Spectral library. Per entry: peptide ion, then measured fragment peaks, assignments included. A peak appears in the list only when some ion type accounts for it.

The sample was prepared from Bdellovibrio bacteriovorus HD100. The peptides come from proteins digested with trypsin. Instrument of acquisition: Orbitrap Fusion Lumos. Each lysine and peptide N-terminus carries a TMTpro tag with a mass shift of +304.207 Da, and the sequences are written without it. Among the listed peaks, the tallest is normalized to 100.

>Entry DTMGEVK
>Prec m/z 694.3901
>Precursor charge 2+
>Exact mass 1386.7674
Ion m/z;INTENSITY;ion
305.213;27;cleaved tag
420.241;87;b(1)
451.319;100;y(1)
493.294;8;a(2)
521.287;39;b(2)
550.387;64;y(2)
624.332;16;a(3)
652.330;44;b(3)
679.429;15;y(3)
685.385;12;precursor-H2O++
709.353;24;b(4)
736.451;60;y(4)
810.397;20;a(5)
838.393;100;b(5)
867.489;24;y(5)
909.470;16;a(6)
937.460;77;b(6)
968.539;60;y(6)
Conf.: 0.99

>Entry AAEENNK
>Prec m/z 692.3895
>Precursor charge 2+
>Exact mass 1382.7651
Ion m/z;INTENSITY;ion
305.214;59;cleaved tag
348.256;29;a(1)
376.251;100;b(1)
447.288;53;b(2)
451.319;55;y(1)
548.336;18;a(3)
565.362;48;y(2)
576.331;65;b(3)
662.379;11;y(3)-NH3
677.380;12;a(4)
679.405;60;y(3)
683.384;21;precursor-H2O++
683.877;56;precursor-NH3++
705.373;63;b(4)
791.422;12;y(4)-NH3
808.447;55;y(4)
819.416;53;b(5)
905.465;14;a(6)
933.457;47;b(6)
937.488;36;y(5)
1008.527;61;y(6)
Conf.: 0.99

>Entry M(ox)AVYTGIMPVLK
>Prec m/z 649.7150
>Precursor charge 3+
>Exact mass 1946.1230
Ion m/z;INTENSITY;ion
305.214;22;cleaved tag
380.765;27;y(4)++
451.319;73;y(1)
523.286;16;b(2)
564.404;90;y(2)
622.354;73;b(3)
663.472;30;y(3)
760.524;100;y(4)
785.417;18;b(4)
879.485;22;b(6)-CH4SO
886.469;11;b(5)
943.487;94;b(6)
992.571;11;b(7)-CH4SO
1056.570;27;b(7)
1187.613;12;b(8)
Conf.: 0.99